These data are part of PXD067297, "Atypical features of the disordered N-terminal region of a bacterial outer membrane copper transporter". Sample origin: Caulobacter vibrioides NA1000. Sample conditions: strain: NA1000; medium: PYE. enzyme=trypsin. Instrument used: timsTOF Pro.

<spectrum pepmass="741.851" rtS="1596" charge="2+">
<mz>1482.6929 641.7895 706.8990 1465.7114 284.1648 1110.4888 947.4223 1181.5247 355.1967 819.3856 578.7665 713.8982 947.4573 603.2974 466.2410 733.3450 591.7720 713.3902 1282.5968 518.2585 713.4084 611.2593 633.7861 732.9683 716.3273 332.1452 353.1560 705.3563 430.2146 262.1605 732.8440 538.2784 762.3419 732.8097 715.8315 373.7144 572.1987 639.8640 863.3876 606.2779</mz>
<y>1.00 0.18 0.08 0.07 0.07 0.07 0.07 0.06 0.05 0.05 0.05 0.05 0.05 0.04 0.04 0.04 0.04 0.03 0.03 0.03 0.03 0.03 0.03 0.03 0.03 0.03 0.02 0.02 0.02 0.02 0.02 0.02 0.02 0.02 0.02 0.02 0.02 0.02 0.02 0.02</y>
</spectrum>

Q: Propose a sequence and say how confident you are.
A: {"SITAYENTHGFSR": "very strong, 99%"}

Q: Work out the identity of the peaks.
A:
  466.24 y4
  603.30 y5
  947.42 y8
  1110.49 y9
  1181.52 y10
  641.79 y11^2+
  284.16 b3-H2O
  355.20 b4-H2O
  518.26 b5-H2O
  863.39 b8-NH3
  732.84 parent-H2O^2+
  733.35 parent-NH3^2+
  1482.69 parent
  353.16 NTH internal

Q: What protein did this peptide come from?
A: TonB-dependent receptor (CCNA_02048, A0A0H3C9P0), residues 320 to 332.

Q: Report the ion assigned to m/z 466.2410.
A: m/z 466.2410 is identified as y4, representing the last 4 residues (GFSR), charge 1+.